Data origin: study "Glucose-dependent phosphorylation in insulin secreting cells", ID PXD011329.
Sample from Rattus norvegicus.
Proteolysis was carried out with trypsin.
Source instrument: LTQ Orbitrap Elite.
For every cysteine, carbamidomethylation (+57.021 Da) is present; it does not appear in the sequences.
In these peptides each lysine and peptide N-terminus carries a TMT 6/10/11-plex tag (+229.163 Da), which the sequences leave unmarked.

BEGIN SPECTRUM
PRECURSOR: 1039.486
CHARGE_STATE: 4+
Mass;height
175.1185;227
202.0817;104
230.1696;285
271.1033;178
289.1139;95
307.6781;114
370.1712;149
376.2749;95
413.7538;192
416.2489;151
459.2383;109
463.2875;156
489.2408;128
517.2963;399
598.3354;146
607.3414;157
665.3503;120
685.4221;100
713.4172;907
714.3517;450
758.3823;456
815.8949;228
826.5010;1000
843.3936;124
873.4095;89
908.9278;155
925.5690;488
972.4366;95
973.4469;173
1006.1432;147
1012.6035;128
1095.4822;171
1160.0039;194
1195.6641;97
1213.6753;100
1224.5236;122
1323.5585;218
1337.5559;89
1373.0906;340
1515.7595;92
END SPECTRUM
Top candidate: WTPVIVSNSVVS(+79.97)EEEDEEADDGEKEEPQGQER
ID confidence: 98%
Elemental formula: C166[13C]8H271N42[15N]2O71P; Intensity explained: 85%; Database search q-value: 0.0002; Taxon: Rattus norvegicus
Identified fragments:
| m/z | ion |
|---|---|
| 175.1185 | y1 |
| 202.0817 | internal-SN |
| 230.1696 | whole tag |
| 271.1033 | internal-SNS-H2O |
| 289.1139 | internal-SNS |
| 416.2489 | b1 |
| 489.2408 | y4 |
| 517.2963 | b2 |
| 665.3503 | y9(2+) |
| 685.4221 | a4 |
| 713.4172 | b4 |
| 714.3517 | y6 |
| 758.3823 | y11(2+) |
| 815.8949 | y12(2+) |
| 826.5010 | b5 |
| 843.3936 | y7 |
| 873.4095 | y13(2+) |
| 908.9278 | y14(2+) |
| 925.5690 | b6 |
| 972.4366 | y8 |
| 973.4469 | y15(2+) |
| 1012.6035 | b7 |
| 1095.4822 | y17(2+) |
| 1160.0039 | y18(2+) |
| 1195.6641 | b9-H2O |
| 1213.6753 | b9 |
| 1224.5236 | y19(2+) |
| 1323.5585 | y21-H3PO4(2+) |
| 1373.0906 | y22-H3PO4(2+) |
| 1515.7595 | y11 |